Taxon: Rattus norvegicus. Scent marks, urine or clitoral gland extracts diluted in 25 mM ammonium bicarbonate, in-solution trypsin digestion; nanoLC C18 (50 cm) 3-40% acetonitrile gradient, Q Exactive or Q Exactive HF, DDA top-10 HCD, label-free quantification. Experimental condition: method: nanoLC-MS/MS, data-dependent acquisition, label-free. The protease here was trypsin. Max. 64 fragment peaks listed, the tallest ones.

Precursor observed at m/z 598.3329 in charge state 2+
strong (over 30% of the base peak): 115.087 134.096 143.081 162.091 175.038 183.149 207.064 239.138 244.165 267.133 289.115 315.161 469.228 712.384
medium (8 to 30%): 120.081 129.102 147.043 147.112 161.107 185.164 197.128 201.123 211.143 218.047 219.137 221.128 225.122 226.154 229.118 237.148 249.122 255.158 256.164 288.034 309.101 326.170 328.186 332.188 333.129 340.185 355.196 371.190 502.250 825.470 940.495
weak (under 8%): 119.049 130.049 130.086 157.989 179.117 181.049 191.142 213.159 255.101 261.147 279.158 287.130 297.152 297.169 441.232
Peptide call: [Carbamyl]-VIDLPIEEPK
Reliability: good
Runners-up: none in contention
Formula: C54H90N12O18 | Monoisotopic mass: 1194.6496 Da | Matched intensity: 35% | Cleavages seen: 7 of 9 | Neutral mass: 1194.651 Da | Order not fixed by the main ion series: P5-I6
Assigned peaks: a1 (115.087), y1-H2O (129.102), y1-NH3 (130.086), b1 (143.081), y1 (147.112), y2-H2O (226.154), y2 (244.165), b2 (256.164), internal DLP (326.170), internal PIE (340.185), y3-H2O (355.196), b3 (371.190), internal PIEE (469.228), y4 (502.250), y6 (712.384), y7 (825.470), y8 (940.495)